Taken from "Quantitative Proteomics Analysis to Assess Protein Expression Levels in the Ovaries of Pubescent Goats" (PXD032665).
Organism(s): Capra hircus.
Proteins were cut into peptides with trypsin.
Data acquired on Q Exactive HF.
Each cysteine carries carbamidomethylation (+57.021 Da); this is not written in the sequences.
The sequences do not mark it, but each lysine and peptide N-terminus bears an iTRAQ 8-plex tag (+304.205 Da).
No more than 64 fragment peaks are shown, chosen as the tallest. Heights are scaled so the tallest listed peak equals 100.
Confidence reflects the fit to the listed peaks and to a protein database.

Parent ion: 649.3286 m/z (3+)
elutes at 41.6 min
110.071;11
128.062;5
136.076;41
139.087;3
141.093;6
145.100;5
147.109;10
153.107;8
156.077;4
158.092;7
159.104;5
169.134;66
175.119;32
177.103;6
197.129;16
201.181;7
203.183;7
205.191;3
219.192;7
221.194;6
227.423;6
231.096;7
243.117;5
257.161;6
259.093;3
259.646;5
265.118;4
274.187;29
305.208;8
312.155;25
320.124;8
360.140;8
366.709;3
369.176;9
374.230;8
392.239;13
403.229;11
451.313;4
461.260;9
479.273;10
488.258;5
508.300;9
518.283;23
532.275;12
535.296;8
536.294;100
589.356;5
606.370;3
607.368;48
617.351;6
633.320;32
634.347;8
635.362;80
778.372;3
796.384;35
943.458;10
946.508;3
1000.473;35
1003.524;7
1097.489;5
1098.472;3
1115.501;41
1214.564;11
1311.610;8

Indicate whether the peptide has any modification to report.
No, nothing to report.

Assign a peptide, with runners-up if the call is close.
SSGVPVDGFYTEEVR
Confidence: near certain

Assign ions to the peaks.
b3 (536.29), b4 (635.36), internal-VP-CO (169.13), a4 (607.37), y9 (1115.50), imm(Y) (136.08), y6 (796.38), y8 (1000.47), y1 (175.12), y5 (633.32), y2 (274.19), internal-PVD (312.16), b3-H2O (518.28), internal-VP (197.13), b1 (392.24), y4 (532.28), y10 (1214.56), y3 (403.23), y7 (943.46), b2 (479.27), b2-H2O (461.26), internal-PVDG (369.18), a3 (508.30), internal-DGF (320.12), y11 (1311.61), internal-TEE (360.14), y1-NH3 (158.09), internal-TE (231.10), b8 (1003.52), y2-NH3 (257.16), b4-H2O (617.35), y9-H2O (1097.49), internal-YT (265.12), y6-H2O (778.37), y9-NH3 (1098.47), internal-EE (259.09), b7 (946.51)

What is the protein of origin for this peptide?
Cancer-related nucleoside-triphosphatase (A0A8C2SM84), residues 36 to 50 (shared; other genes: 3).